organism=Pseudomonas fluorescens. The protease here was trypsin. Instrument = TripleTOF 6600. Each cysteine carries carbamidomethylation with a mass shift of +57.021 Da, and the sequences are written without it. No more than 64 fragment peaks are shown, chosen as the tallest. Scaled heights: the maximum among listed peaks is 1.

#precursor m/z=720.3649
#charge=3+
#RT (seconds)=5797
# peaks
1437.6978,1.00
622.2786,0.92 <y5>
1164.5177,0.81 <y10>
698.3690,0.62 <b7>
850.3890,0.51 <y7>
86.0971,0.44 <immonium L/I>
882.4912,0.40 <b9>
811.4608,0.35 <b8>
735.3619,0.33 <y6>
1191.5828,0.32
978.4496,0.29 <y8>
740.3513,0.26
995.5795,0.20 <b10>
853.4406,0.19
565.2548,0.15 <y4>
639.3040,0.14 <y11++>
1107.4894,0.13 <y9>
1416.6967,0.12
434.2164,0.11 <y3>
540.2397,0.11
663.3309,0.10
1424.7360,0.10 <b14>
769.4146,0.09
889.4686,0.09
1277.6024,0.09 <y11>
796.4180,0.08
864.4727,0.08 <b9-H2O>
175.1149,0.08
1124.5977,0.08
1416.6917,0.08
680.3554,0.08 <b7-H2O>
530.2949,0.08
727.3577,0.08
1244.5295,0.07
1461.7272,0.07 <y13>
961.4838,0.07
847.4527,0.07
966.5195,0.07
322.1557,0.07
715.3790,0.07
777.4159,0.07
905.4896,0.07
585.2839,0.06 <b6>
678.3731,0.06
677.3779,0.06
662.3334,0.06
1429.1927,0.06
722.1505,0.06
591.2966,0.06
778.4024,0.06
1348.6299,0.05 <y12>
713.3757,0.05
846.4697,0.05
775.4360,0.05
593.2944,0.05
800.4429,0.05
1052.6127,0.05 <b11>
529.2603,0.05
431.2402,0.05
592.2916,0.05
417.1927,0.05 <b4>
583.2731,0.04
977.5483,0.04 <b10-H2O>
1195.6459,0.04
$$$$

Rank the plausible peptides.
{"LTDSPAILAIGEQDLGMQMR": "almost certain, 99%"}

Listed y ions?
y3, y4, y5, y6, y7, y8, y9, y10, y11, y12 and y13.

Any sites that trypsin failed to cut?
The peptide contains none.

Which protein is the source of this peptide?
Chaperone protein HtpG (htpG, C3K6N7), residues 541 to 560.

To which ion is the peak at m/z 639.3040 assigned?
m/z 639.3040 = y11++; the last 11 residues (IGEQDLGMQMR), charge 2+.